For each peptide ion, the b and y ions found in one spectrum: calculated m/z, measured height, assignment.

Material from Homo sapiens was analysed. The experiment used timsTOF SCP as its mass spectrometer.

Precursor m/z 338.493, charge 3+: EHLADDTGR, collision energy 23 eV
267.1088 <54> [b2]
341.1456 <62> [b6^2]
374.1852 <91> [y7^2]
391.6694 <100> [b7^2]
442.7147 <54> [y8^2]
681.2839 <33> [b6]
747.3632 <45> [y7]
782.3315 <44> [b7]

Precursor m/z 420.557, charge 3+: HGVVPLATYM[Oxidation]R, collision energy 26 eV
294.1561 <51> [b3]
322.1544 <42> [y2]
393.2245 <85> [b4]
434.2233 <100> [y7^2]
485.2177 <45> [y3]
586.2654 <63> [y4]
603.3613 <33> [b6]
657.3025 <48> [y5]
770.3865 <60> [y6]

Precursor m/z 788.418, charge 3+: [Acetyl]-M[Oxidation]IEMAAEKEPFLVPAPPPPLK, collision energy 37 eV
408.7525 <87> [y8^2]
454.3024 <22> [y4]
563.2204 <47> [b4]
634.2575 <60> [b5]
648.4079 <56> [y6]
816.4978 <40> [y8]
915.5662 <100> [y9]
962.4322 <47> [b8]

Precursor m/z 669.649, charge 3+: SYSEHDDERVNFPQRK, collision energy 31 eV
251.1026 <54> [b2]
338.1347 <46> [b3]
467.1772 <100> [b4]
522.8067 <70> [y8^2]
587.3280 <89> [y9^2]
702.3549 <57> [y11^2]
789.4366 <43> [y6]
834.2900 <37> [b7]
878.9217 <63> [y14^2]

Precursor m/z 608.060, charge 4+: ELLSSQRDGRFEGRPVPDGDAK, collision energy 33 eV
218.1499 <30> [y2]
506.2645 <46> [y10^2]
602.2780 <37> [y6]
738.3655 <100> [b13^2]
814.4418 <20> [b7]
929.4687 <20> [b8]

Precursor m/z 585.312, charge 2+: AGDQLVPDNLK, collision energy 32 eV
244.0928 <22> [b3]
372.1514 <40> [b4]
374.2398 <30> [y3]
485.2354 <13> [b5]
489.2667 <27> [y4]
584.3038 <22> [b6]
586.3195 <100> [y5]
681.3566 <16> [b7]
685.3879 <50> [y6]
798.4720 <34> [y7]
910.4265 <3> [b9]
926.5306 <32> [y8]
1023.5106 <10> [b10]
1098.5790 <20> [y10]

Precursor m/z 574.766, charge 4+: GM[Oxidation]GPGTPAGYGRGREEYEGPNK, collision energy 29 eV
262.0856 <100> [b3]
415.2299 <62> [y4]
559.7560 <22> [b12^2]
890.4241 <58> [y16^2]

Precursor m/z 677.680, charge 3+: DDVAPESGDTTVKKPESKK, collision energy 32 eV
231.0612 <30> [b2]
330.1296 <62> [b3]
362.2398 <34> [y3]
401.1667 <33> [b4]
498.2195 <23> [b5]
573.3481 <54> [y10^2]
588.3351 <45> [y5]
659.3723 <45> [y12^2]
702.8883 <36> [y13^2]
714.2941 <20> [b7]
716.4301 <15> [y6]
767.4096 <41> [y14^2]
815.9360 <100> [y15^2]
844.5251 <31> [y7]
851.4545 <39> [y16^2]
900.9887 <46> [y17^2]
942.9629 <32> [b18^2]

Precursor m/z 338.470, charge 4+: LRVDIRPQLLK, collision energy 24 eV
270.1924 <43> [b2]
299.6998 <100> [y5^2]
369.2609 <87> [b3]
373.2809 <44> [y3]
484.2878 <87> [b4]
489.7958 <79> [b8^2]
598.3923 <46> [y5]
850.5258 <54> [b7]